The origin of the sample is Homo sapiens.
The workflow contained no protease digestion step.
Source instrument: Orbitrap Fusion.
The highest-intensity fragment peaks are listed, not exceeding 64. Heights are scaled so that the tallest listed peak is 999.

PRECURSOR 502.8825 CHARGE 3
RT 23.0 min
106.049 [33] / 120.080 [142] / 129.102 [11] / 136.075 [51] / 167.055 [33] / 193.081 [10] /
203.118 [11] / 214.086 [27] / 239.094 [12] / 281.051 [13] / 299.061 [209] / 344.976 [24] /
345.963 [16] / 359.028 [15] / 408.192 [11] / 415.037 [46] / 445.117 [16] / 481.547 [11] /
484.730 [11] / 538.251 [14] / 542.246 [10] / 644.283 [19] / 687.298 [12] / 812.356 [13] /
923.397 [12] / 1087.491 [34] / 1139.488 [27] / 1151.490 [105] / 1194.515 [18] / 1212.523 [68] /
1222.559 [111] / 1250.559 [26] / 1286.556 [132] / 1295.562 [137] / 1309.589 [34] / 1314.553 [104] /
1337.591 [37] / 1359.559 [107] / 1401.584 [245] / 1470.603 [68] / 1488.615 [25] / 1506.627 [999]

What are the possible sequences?
FM[+15.9949]EDRGRENYSS
Reliability: 99%

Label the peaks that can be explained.
106.049: y1
120.080: imm F
136.075: imm Y
193.081: y2
481.547: precursor-CH4SO+++
484.730: y8++
542.246: y9++
812.356: y7
1087.491: b9-CH4SO
1151.490: b9
1194.515: y10-H2O
1212.523: y10
1250.559: b10-CH4SO
1286.556: a10
1295.562: y11-CH4SO
1314.553: b10
1337.591: b11-CH4SO
1359.559: y11
1401.584: b11
1506.627: precursor

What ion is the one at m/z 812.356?
The peak at m/z 812.356 is y7: the last 7 residues (GRENYSS), charge 1+.

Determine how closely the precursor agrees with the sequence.
The deviation from the calculated m/z of 502.8808 is +3.4 ppm.

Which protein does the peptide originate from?
DBIRD complex subunit ZNF326 (ZNF326, Q5BKZ1), residues 145 to 156.